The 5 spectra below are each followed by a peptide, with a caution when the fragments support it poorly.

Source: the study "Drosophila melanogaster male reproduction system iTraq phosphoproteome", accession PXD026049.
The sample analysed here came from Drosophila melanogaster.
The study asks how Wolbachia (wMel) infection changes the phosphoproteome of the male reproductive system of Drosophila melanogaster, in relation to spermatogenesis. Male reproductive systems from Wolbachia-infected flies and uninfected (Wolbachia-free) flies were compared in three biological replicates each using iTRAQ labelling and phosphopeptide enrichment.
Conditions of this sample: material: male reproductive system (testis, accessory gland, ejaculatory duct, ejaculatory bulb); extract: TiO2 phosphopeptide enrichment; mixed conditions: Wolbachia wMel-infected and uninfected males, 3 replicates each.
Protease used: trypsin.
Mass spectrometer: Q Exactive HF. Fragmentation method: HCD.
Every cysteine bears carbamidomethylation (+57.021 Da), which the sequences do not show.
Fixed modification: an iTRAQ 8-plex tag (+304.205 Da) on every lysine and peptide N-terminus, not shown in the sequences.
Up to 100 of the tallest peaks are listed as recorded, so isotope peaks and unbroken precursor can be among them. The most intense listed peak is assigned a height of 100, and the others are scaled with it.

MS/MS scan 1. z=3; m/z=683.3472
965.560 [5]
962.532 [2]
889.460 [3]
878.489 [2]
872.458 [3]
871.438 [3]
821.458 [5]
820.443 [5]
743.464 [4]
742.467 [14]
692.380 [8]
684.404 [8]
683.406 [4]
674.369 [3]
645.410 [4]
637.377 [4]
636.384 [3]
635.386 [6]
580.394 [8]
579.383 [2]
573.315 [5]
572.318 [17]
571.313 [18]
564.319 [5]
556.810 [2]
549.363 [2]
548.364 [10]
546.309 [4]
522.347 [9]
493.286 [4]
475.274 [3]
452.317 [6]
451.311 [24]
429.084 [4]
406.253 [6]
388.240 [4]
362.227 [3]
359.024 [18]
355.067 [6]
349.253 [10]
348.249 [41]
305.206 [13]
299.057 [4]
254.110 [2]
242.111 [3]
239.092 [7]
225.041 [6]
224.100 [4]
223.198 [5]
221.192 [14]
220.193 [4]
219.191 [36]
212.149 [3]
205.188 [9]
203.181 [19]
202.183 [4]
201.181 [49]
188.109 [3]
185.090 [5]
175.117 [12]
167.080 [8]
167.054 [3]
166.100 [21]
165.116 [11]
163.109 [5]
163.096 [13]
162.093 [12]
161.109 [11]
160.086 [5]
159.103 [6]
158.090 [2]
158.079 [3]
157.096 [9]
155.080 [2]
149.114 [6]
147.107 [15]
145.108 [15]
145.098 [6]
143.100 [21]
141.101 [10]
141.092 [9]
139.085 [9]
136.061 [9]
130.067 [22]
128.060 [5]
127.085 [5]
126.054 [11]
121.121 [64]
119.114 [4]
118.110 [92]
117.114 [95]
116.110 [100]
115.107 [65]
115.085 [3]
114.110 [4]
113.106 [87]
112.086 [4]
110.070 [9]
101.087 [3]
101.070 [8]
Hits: {"TSAQQS(+79.97)PSGPSNAK": "fairly confident, 90%"}
Calculated monoisotopic mass: 2047.0197 Da
Mass error: +0.0 ppm
Bond coverage: 7 of 13
Fragment assignments:
101.070: immonium Q
113.106: tag reporter
114.110: tag reporter
115.107: tag reporter
116.110: tag reporter
117.114: tag reporter
118.110: tag reporter
119.114: tag reporter
121.121: tag reporter
305.206: whole tag
406.253: b1
451.311: y1
452.317: y1 iso1
475.274: b2-H2O
493.286: b2
522.347: y2
546.309: b3-H2O
564.319: b3
674.369: b4-H2O
692.380: b4
820.443: b5
889.460: b6-H3PO4

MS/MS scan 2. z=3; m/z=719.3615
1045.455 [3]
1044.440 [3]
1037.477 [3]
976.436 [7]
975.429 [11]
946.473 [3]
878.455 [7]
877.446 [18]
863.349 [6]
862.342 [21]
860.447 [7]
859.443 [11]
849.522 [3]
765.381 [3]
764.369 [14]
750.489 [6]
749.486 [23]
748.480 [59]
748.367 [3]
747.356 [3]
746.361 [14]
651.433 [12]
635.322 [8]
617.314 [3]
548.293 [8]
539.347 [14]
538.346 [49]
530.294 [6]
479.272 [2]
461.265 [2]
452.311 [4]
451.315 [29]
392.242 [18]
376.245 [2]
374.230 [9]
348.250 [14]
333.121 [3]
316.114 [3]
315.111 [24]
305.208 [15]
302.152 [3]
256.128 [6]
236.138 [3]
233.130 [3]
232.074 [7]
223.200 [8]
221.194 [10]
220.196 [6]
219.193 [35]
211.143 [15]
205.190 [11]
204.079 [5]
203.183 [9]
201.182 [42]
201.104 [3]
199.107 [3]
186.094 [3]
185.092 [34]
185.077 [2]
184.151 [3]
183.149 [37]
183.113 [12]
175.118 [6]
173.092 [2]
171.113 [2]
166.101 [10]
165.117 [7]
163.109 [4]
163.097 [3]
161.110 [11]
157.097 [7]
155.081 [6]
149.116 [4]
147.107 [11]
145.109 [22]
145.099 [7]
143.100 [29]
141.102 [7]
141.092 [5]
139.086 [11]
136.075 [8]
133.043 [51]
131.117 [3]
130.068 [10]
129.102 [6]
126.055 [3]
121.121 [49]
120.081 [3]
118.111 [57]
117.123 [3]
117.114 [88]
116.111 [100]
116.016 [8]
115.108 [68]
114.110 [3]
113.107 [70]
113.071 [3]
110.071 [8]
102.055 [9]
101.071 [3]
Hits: {"SSS(+79.97)SELCATTPLSK": "leaning, 75%", "SSSS(+79.97)ELCATTPLSK": "doubtful, 20%"}
The doubt is over which residue is modified.
Fragment assignments, assuming the first:
102.055: immonium E
113.107: tag reporter
114.110: tag reporter
115.108: tag reporter
116.111: tag reporter
117.114: tag reporter
117.123: tag reporter
118.111: tag reporter
121.121: tag reporter
133.043: immonium C(cam)
305.208: whole tag
315.111: CAT-H2O internal
316.114: CAT-H2O internal iso1
333.121: CAT internal
392.242: b1
451.315: y1
461.265: b2-H2O
479.272: b2
538.346: y2
539.347: y2 iso1
548.293: b3-H3PO4
635.322: b4-H3PO4
651.433: y3
748.480: y4
749.486: y4 iso1
750.489: y4 iso2
764.369: b5-H3PO4
849.522: y5
862.342: b5
863.349: b5 iso1
877.446: b6-H3PO4
878.455: b6-H3PO4 iso1
975.429: b6
976.436: b6 iso1
1037.477: b7-H3PO4

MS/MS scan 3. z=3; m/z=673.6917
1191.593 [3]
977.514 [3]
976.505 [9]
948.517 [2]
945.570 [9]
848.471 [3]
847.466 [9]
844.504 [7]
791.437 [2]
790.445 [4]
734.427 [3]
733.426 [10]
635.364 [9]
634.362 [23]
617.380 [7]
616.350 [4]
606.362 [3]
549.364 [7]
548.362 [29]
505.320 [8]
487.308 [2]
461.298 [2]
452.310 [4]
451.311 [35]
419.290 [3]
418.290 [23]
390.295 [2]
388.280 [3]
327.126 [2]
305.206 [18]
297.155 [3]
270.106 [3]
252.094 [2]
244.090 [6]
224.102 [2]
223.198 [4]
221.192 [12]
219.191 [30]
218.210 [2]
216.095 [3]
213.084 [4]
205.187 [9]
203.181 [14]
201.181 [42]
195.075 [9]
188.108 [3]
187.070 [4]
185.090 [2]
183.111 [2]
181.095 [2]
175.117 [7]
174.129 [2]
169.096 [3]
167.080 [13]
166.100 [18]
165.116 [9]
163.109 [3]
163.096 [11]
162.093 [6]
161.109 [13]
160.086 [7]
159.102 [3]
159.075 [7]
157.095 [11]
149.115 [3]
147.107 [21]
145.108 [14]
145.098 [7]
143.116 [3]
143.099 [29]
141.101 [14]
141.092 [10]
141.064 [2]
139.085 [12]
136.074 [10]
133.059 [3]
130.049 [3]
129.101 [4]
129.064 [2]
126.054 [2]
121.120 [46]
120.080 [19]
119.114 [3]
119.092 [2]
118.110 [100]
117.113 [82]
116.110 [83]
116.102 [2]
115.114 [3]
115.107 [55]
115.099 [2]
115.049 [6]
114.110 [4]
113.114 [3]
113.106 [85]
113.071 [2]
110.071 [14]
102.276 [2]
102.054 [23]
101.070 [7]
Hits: {"LSEVGGETGGLS(+79.97)PK": "confident, 99%"}
Calculated monoisotopic mass: 2018.0547 Da
Mass error: -0.7 ppm
Bond coverage: 10 of 13
Fragment assignments:
102.054: immonium E
113.106: tag reporter
113.114: tag reporter
114.110: tag reporter
115.107: tag reporter
115.114: tag reporter
116.102: tag reporter
116.110: tag reporter
117.113: tag reporter
118.110: tag reporter
119.114: tag reporter
121.120: tag reporter
216.095: TGG internal
244.090: GGE internal
305.206: whole tag
390.295: a1
418.290: b1
419.290: b1 iso1
451.311: y1
452.310: y1 iso1
487.308: b2-H2O
505.320: b2
548.362: y2
549.364: y2 iso1
606.362: a3
616.350: b3-H2O
617.380: y3-H3PO4
634.362: b3
635.364: b3 iso1
733.426: b4
734.427: b4 iso1
790.445: b5
844.504: y6-H3PO4
847.466: b6
848.471: b6 iso1
948.517: a7
976.505: b7
977.514: b7 iso1
1191.593: b10

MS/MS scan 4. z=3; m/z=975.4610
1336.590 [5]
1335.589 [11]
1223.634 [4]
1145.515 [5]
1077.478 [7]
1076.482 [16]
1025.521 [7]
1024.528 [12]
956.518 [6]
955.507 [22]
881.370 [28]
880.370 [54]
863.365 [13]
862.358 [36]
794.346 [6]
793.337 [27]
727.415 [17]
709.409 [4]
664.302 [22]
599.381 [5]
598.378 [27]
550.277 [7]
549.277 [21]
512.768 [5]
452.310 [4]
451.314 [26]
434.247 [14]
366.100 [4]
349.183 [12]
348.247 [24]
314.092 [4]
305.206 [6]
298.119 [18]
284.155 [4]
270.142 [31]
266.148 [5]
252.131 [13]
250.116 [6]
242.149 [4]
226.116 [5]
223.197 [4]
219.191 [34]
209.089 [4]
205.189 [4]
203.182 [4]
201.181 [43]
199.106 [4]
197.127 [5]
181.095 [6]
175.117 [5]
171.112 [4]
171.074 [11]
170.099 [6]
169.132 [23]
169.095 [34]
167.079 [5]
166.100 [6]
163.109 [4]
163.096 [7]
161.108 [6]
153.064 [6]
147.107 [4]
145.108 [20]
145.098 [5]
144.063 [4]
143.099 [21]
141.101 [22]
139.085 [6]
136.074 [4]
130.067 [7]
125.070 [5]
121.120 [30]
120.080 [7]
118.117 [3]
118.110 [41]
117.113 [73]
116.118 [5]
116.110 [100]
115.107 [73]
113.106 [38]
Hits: {"EDDESPVSTAPATPTS(+79.97)PMEFK": "fairly confident, 85%", "none of these": "doubtful, 15%"}
Calculated monoisotopic mass: 2923.3660 Da
Mass error: -1.6 ppm
Bond coverage: 11 of 20
Fragment assignments:
113.106: tag reporter
115.107: tag reporter
116.110: tag reporter
116.118: tag reporter
117.113: tag reporter
118.110: tag reporter
118.117: tag reporter
121.120: tag reporter
252.131: TAP-H2O internal
266.148: SPV-H2O internal
270.142: TAP internal
284.155: SPV internal
305.206: whole tag
366.100: PTS(+79.97) internal
434.247: b1
451.314: y1
512.768: y6-H3PO4 2+
549.277: b2
550.277: b2 iso1
598.378: y2
599.381: y2 iso1
664.302: b3
709.409: y3-H2O
727.415: y3
793.337: b4
794.346: b4 iso1
862.358: b5-H2O
863.365: b5-H2O iso1
880.370: b5
881.370: b5 iso1
955.507: y5
956.518: y5 iso1
1024.528: y6-H3PO4
1076.482: b7
1077.478: b7 iso1
1145.515: b8-H2O
1335.589: b10
1336.590: b10 iso1

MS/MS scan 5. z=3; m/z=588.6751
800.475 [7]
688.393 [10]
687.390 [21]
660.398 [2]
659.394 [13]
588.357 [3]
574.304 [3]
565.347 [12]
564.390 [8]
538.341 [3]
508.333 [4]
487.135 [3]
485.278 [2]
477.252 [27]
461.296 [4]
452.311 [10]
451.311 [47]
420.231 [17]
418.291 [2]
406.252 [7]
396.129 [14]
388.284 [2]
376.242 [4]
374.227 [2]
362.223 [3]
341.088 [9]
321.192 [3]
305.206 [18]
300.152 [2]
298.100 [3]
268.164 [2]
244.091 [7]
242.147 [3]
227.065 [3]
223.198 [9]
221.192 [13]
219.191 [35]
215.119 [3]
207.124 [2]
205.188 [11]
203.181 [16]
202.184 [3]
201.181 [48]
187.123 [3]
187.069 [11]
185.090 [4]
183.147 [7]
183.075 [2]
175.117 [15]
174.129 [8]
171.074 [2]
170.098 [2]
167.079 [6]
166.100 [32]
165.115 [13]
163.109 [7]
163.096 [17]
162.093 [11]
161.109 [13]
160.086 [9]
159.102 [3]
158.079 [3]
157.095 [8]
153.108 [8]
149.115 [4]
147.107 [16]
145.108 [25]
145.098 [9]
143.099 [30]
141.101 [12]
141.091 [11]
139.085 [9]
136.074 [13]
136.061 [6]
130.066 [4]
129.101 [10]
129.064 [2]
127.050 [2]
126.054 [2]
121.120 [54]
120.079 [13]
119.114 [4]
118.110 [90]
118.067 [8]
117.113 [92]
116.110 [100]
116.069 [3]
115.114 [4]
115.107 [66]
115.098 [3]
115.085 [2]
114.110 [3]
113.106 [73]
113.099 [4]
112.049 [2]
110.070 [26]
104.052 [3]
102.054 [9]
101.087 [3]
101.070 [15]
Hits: {"DGPILQDGVNK": "fairly confident, 90%"}
Calculated monoisotopic mass: 1763.0039 Da
Mass error: -0.2 ppm
Bond coverage: 7 of 10
Fragment assignments:
101.070: immonium Q
113.106: tag reporter
114.110: tag reporter
115.107: tag reporter
115.114: tag reporter
116.110: tag reporter
117.113: tag reporter
118.110: tag reporter
119.114: tag reporter
121.120: tag reporter
305.206: whole tag
420.231: b1
451.311: y1
452.311: y1 iso1
477.252: b2
565.347: y2
574.304: b3
659.394: a4
660.398: a4 iso1
687.390: b4
688.393: b4 iso1
800.475: b5